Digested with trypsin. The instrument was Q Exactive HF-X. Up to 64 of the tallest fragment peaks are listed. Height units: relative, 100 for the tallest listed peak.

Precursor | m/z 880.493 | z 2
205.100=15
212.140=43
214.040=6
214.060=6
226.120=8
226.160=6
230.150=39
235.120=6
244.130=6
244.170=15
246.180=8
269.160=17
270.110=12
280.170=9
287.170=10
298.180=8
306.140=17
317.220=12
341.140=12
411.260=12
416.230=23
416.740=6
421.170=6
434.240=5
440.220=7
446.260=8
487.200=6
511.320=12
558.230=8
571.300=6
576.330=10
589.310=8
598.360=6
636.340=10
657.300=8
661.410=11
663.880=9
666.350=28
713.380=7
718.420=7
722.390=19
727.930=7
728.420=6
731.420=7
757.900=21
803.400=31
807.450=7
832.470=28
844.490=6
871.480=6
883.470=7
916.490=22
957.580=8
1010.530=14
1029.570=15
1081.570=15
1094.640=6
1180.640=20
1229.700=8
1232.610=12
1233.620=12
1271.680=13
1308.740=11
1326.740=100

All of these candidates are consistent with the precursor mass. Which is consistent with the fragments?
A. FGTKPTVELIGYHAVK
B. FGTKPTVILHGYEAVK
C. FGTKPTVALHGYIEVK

B: FGTKPTVILHGYEAVK. Matched b and y ions stand at 14 for A, 22 for B and 12 for C.

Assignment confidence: firm
Marked peaks: 205.100 [b2]; 212.140 [int TK-H2O]; 230.150 [int TK]; 246.180 [y2]; 269.160 [int GTK-H2O]; 287.170 [int GTK]; 306.140 [b3]; 317.220 [y3]; 411.260 [int PTVI]; 416.230 [b4-H2O]; 421.170 [int GYEA]; 434.240 [b4]; 446.260 [y4]; 576.330 [b11++]; 663.880 [y12++]; 666.350 [y6]; 713.380 [b13-H2O++]; 722.390 [b13++]; 727.930 [y13++]; 731.420 [b7]; 757.900 [b14++]; 803.400 [y7]; 807.450 [b15++]; 844.490 [b8]; 871.480 [precursor-H2O++]; 916.490 [y8]; 957.580 [b9]; 1029.570 [y9]; 1094.640 [b10]; 1229.700 [y11]; 1308.740 [y12-H2O]; 1326.740 [y12]